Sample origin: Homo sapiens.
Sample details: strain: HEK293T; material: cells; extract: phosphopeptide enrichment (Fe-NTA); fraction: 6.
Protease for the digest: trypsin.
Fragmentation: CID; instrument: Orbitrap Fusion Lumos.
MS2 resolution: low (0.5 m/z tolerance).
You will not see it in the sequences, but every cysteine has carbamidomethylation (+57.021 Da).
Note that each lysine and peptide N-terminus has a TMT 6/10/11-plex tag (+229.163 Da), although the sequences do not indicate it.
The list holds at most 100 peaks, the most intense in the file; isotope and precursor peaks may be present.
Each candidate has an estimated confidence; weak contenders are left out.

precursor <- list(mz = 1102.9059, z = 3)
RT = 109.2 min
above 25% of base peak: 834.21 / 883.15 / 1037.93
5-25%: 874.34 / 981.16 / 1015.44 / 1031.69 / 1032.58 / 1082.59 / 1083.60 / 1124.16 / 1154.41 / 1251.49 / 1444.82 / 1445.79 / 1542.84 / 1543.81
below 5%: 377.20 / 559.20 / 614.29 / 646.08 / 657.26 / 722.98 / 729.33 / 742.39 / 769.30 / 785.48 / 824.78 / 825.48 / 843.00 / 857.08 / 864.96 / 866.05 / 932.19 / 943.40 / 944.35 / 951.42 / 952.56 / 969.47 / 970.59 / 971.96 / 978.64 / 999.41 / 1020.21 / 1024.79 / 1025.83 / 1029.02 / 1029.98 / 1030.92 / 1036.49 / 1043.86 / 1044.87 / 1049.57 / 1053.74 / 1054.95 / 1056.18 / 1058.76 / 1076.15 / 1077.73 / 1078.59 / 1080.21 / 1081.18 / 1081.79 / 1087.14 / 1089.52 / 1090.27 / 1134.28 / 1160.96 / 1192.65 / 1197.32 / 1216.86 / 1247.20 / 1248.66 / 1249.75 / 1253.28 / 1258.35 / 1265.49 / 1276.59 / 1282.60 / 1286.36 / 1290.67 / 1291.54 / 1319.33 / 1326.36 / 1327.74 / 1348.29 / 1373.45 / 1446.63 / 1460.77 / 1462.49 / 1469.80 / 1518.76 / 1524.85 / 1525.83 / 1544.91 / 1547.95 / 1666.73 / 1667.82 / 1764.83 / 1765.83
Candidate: ELSPLISLPS[+79.9663]PVPPLS[+79.9663]PIHSNQQTLPR
Probability: 0.95
Elemental formula: C140[13C]4H239N36[15N]O47P2; Precursor error: -2.1 ppm; Matched intensity: 59%; Backbone bonds with an ion: 8 of 26; Source protein: AF4/FMR2 family member 1 (AFF1, P51825); Taxon: Homo sapiens; Observed mass: 3305.696 Da; Residues whose order the peaks leave open: E1-S3, P4-S7, P9-S10, P11-V12, P14-S16, P17-H19, S20-R27
Ions assigned: 943.40: y8 | 1290.67: y11 | 646.08: y11++ | 834.21: y14++ | 883.15: y15++ | 981.16: y17++ | 559.20: b3 | 969.47: b7 | 1082.59: b8 | 1542.84: b12 | 825.48: y14-H2O++ | 1015.44: y18-H3PO4++ | 951.42: b7-H2O | 1248.66: b10-H3PO4 | 1444.82: b12-H3PO4 | 874.34: y15-NH3++ or y15-H2O++ | 944.35: y8 13C | 952.56: b7-H2O 13C | 970.59: b7 13C | 1083.60: b8 13C | 1249.75: b10-H3PO4 13C | 1291.54: y11 13C | 1445.79: b12-H3PO4 13C | 1543.81: b12 13C